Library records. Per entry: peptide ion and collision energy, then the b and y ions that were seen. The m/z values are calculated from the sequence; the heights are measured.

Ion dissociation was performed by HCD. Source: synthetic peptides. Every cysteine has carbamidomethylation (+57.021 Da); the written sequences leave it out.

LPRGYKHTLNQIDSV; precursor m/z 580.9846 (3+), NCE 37
118.086/61 [y1]
205.118/94 [y2]
211.144/2 [b2]
320.145/5 [y3]
358.216/1 [b6(2+)]
367.245/8 [b3]
424.267/3 [b4]
426.746/4 [b7(2+)]
433.229/1 [y4]
477.269/20 [b8(2+)]
533.811/29 [b9(2+)]
587.330/14 [b5]
590.833/55 [b10(2+)]
654.862/100 [b11(2+)]
659.344/1 [y11(2+)]
711.404/19 [b12(2+)]
715.425/26 [b6]
768.918/27 [b13(2+)]
812.434/7 [b14(2+)]
852.484/11 [b7]
953.532/4 [b8]
1066.616/6 [b9]
1180.659/3 [b10]
1308.717/1 [b11]

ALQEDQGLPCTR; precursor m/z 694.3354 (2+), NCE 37
175.119/8 [y1]
185.128/12 [b2]
276.167/4 [y2]
313.187/7 [b3]
436.197/4 [y3]
442.230/5 [b4]
533.250/100 [y4]
557.257/1 [b5]
646.334/9 [y5]
703.356/36 [y6]
742.337/1 [b7]
831.414/32 [y7]
946.441/29 [y8]
1075.484/30 [y9]
1203.542/8 [y10]

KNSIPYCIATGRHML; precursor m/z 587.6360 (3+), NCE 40
132.102/39 [y1]
263.142/4 [y2]
357.689/6 [y6(2+)]
400.201/16 [y3]
443.261/42 [b4]
540.314/14 [b5]
556.302/5 [y4]
613.324/26 [y5]
703.377/26 [b6]
714.372/54 [y6]
759.881/12 [y13(2+)]
785.409/100 [y7]
863.408/6 [b7]
898.493/35 [y8]
1058.523/28 [y9]
1318.640/11 [y11]

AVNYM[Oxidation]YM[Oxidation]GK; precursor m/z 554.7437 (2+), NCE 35
147.113/12 [y1]
171.113/100 [b2]
204.134/29 [y2]
285.156/38 [b3]
351.170/42 [y3]
412.669/22 [y6(2+)]
448.219/3 [b4]
469.691/5 [y7(2+)]
514.233/87 [y4]
661.268/64 [y5]
824.332/51 [y6]
938.375/74 [y7]

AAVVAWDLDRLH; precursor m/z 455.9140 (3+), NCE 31
143.081/26 [b2]
156.077/100 [y1]
213.135/1 [y3(2+)]
242.150/16 [b3]
269.161/8 [y2]
327.190/3 [y5(2+)]
341.218/3 [b4]
384.704/4 [y6(2+)]
425.262/11 [y3]
477.743/31 [y7(2+)]
513.262/43 [y8(2+)]
540.289/16 [y4]
549.291/11 [b10(2+)]
562.796/16 [y9(2+)]
612.330/4 [y10(2+)]
653.373/24 [y5]
768.400/50 [y6]
954.479/20 [y7]
1025.516/19 [y8]
1124.585/2 [y9]

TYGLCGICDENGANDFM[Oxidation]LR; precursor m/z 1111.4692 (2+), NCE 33
175.119/32 [y1]
265.118/38 [b2]
288.203/9 [y2]
322.140/100 [b3]
435.238/24 [y3]
582.307/34 [y4]
811.377/10 [y6]
939.435/38 [y8]
1053.478/33 [y9]
1182.521/26 [y10]
1297.548/26 [y11]
1457.578/55 [y12]
1627.684/13 [y14]

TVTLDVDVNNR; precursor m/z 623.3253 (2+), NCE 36
175.119/14 [y1]
201.123/61 [b2]
289.162/5 [y2]
302.171/21 [b3]
403.205/13 [y3]
502.273/68 [y4]
530.282/2 [b5]
617.300/42 [y5]
716.369/61 [y6]
831.396/100 [y7]
944.480/36 [y8]
1045.527/84 [y9]

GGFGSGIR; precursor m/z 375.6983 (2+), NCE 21
115.050/5 [b2]
175.119/3 [y1]
216.632/1 [y4(2+)]
245.143/1 [y5(2+)]
262.119/9 [b3]
288.203/1 [y2]
318.677/41 [y6(2+)]
319.140/4 [b4]
345.224/11 [y3]
347.188/3 [y7(2+)]
406.172/1 [b5]
432.257/24 [y4]
489.278/100 [y5]
576.278/1 [b7]
636.346/10 [y6]

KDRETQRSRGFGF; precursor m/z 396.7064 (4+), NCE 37
166.086/100 [y1]
223.108/42 [y2]
305.498/2 [b7(3+)]
315.664/1 [b5(2+)]
334.509/1 [b8(3+)]
379.693/3 [b6(2+)]
413.720/2 [y7(2+)]
447.565/34 [y11(3+)]
477.749/14 [y8(2+)]
485.908/87 [y12(3+)]
501.260/7 [b8(2+)]
528.273/16 [y9(2+)]
529.273/5 [b4]
583.299/5 [y5]
592.794/19 [y10(2+)]
670.331/12 [y6]